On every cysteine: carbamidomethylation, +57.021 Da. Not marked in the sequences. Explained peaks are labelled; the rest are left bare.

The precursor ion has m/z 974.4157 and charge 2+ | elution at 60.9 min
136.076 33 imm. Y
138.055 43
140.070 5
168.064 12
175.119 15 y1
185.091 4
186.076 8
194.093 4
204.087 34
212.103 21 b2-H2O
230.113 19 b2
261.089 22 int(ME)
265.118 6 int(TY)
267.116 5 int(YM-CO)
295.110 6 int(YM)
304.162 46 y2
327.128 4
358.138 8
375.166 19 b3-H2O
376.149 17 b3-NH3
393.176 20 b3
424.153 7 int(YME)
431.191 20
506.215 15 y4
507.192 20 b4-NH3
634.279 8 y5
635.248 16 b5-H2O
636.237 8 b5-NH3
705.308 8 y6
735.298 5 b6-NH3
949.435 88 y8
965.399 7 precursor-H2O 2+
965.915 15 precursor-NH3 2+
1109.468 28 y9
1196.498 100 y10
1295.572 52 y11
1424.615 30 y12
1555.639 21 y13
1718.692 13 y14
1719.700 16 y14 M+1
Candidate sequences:
* QTYMEVSCPFAQSDER (secure, 99%)
Modified residues: only the fixed ones; Matched intensity: 83%; Bond coverage: 12 of 15; Observed mass: 1946.817 Da

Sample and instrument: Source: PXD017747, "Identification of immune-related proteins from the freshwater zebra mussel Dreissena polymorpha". Origin (species): Dreissena polymorpha. Digestion was done with trypsin. Which instrument? Q Exactive HF.